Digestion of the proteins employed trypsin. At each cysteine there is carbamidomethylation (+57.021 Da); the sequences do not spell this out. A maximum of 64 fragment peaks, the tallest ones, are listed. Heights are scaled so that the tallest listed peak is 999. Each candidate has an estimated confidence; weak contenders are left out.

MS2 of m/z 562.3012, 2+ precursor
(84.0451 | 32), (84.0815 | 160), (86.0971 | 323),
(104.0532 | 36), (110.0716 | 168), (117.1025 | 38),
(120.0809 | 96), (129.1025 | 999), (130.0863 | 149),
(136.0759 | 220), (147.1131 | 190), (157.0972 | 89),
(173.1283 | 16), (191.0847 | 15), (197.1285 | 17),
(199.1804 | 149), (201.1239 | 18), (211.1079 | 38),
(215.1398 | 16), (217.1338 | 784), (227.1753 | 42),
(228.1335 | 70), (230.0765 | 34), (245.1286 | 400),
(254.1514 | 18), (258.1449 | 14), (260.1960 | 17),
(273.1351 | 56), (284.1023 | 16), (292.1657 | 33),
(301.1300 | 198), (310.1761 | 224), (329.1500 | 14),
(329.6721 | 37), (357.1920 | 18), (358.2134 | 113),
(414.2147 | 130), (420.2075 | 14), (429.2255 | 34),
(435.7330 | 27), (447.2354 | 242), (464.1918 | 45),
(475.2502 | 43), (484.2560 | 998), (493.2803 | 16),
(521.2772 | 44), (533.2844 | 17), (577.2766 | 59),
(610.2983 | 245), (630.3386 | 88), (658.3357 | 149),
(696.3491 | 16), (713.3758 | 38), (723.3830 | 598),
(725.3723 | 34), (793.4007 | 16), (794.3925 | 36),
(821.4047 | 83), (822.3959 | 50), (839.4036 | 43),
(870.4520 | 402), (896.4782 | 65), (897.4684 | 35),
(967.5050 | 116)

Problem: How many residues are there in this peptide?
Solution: The peptide is 9 residues long.

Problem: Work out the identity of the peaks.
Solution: y1 +K = 147.1131, y2 +Y = 310.1761, y3 +H = 447.2354, y4 +Y = 610.2983, y5 +L = 723.3830, y6 +F = 870.4520, y6++ = 435.7330, y7 +P = 967.5050, y7++ = 484.2560, b2 +GV = 157.0972, b3 +P = 254.1514, y1-NH3 = 130.0863, y2-H2O = 292.1657, y3-H2O = 429.2255, a2 = 129.1025, internal-VP = 197.1285, internal-PF-CO = 217.1338, internal-PF = 245.1286, internal-YH-CO = 273.1351, internal-YH = 301.1300, internal-PFL = 358.2134, internal-LYH = 414.2147, internal-YHY = 464.1918, internal-PFLY = 521.2772, internal-LYHY = 577.2766, internal-PFLYH = 658.3357, internal-PFLYHY = 821.4047, K-NH3 immonium = 84.0815, L/I immonium = 86.0971, H immonium = 110.0716, F immonium = 120.0809, Y immonium = 136.0759

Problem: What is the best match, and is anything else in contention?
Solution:
  GVPFLYHYK: confident, 99%

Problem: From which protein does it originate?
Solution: Disulfide isomerase (BB468_05065, A0AB36S394, Helicobacter pylori), residues 256 to 264 (shared; other genes: 35).

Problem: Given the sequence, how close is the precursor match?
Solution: The expected m/z is 562.3004, making the error +1.5 ppm.

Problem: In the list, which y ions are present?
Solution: y1, y2, y3, y4, y5, y6 and y7.

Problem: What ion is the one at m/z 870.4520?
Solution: m/z 870.4520: y6, the last 6 residues (FLYHYK), charge 1+.